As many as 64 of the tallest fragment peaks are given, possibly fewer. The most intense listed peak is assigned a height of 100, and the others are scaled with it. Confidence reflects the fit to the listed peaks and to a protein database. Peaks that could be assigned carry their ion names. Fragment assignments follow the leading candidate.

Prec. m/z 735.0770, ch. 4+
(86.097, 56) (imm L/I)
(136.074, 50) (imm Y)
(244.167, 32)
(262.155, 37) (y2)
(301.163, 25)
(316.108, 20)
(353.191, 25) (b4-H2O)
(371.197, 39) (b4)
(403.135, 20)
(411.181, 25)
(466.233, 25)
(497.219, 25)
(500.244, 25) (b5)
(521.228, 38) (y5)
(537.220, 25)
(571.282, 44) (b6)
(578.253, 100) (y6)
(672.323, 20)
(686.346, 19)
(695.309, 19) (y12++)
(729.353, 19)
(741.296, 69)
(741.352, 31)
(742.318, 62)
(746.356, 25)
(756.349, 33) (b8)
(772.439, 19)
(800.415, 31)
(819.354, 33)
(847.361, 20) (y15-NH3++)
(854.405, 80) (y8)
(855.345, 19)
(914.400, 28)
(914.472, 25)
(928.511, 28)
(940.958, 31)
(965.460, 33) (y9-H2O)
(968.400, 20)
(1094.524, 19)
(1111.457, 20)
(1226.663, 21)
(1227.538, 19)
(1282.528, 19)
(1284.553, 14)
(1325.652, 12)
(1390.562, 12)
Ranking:
1. AALDEAQGVGLDSTGYYDQEIYGGSDSR | 90%
Mods: none; Molecular formula: C124H185N33O50; Monoisotopic mass: 2936.2948 Da; Error: -5.4 ppm; Explained intensity: 42%; Bond coverage: 9 of 27; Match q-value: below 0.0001; Protein match: Splicing factor 3B subunit 1 (SF3B1, O75533); Position in protein: 23-50; Protein's organism: Homo sapiens; Stretches of unproven order: A1-D4, Q7-G8, V9-Y16, Y17-E20, I21-Y22, G24-D26, S27-R28

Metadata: Taxon: Homo sapiens. The sample: strain: induced pluripotent stem cell line 606A1, passage 46; material: cell lysate. The digesting enzyme was trypsin. Data were collected on TripleTOF 5600.